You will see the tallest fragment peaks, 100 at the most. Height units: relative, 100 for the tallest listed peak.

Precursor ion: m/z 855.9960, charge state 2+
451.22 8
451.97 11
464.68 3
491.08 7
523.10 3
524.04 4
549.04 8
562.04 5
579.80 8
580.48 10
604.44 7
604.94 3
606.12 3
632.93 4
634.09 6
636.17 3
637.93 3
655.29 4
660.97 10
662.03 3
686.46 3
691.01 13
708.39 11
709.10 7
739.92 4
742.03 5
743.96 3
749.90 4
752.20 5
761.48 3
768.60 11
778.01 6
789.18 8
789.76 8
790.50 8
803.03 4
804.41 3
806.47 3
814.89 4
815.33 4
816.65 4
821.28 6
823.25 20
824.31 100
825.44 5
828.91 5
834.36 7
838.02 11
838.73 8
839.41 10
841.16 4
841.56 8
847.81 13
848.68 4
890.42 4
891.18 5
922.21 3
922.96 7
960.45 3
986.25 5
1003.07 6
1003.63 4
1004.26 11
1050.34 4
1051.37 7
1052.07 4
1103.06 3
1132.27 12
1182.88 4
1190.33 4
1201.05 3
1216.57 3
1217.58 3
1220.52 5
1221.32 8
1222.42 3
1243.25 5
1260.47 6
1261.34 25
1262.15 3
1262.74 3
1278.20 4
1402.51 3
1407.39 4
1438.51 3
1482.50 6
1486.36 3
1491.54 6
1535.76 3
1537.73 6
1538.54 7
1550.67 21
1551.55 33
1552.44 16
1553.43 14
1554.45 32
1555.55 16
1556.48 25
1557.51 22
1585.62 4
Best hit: [TMTpro]-GEGIQTLQEK[TMTpro] - 90%
Calculated mass: 1709.9809 Da
Backbone bonds with an ion: 5 of 9
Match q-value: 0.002
Neutral mass: 1709.977 Da
Residues whose order the peaks leave open: G1-E2, G3-T6
Ion assignments: {"451.22": "y1", "580.48": "y2", "708.39": "y3", "491.08": "b2", "890.42": "b6", "1003.63": "b7", "804.41": "y4-NH3", "847.81": "p-NH3(2+)"}

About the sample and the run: This one is from Bacillus phage SPO1. Enzyme used for proteolysis: trypsin. Precursors were fragmented using CID; instrument: Orbitrap Eclipse. Fragment masses are of low resolution, good to about 0.5 m/z.